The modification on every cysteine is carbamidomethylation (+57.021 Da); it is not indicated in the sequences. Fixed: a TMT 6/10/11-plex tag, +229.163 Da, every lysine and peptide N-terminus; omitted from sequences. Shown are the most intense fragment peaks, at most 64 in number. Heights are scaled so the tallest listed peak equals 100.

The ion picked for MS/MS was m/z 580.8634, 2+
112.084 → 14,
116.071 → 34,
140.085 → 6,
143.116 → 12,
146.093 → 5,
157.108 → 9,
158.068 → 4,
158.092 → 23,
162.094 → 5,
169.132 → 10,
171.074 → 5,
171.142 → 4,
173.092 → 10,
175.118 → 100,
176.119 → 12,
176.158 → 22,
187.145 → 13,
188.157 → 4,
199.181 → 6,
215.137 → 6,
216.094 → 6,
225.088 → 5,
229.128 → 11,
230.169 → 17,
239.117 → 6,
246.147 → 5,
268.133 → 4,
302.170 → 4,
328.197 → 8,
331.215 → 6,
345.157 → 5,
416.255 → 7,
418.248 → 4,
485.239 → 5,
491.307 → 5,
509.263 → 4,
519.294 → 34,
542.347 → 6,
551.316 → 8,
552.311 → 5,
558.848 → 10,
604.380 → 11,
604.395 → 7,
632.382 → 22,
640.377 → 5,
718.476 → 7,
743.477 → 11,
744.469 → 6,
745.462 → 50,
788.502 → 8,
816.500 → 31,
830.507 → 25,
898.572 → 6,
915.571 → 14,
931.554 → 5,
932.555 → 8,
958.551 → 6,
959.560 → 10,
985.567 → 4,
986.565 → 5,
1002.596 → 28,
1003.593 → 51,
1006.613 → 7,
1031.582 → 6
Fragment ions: y1 = 175.118; b5 = 745.462; b3 = 519.294; b6 = 816.500; y8 = 830.507; y1-17 = 158.092; b4 = 632.382; tag ion = 230.169; b7 = 915.571; int TI-28 = 187.145; y1 isotope = 176.119; a4 = 604.380; y7 = 743.477; y2-17 = 229.128; y1-18 = 157.108; a6 = 788.502; y3-17 = 328.197; y4 = 416.255; int TI = 215.137; b1 = 331.215; a3 = 491.307; b2 = 418.248; int STI = 302.170
Putative IDs:
* TSTILAVAR - firm
Modifications: only the fixed ones
Formula: C48[13C]4H94N13[15N]O15
Monoisotopic mass: 1159.7128 Da
Matched intensity: 54%
Cleavages seen: 8 of 8
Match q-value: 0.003
Observed mass: 1159.712 Da
Stretches of unproven order: none

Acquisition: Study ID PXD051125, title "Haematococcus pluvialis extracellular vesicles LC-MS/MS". Cleaved with trypsin.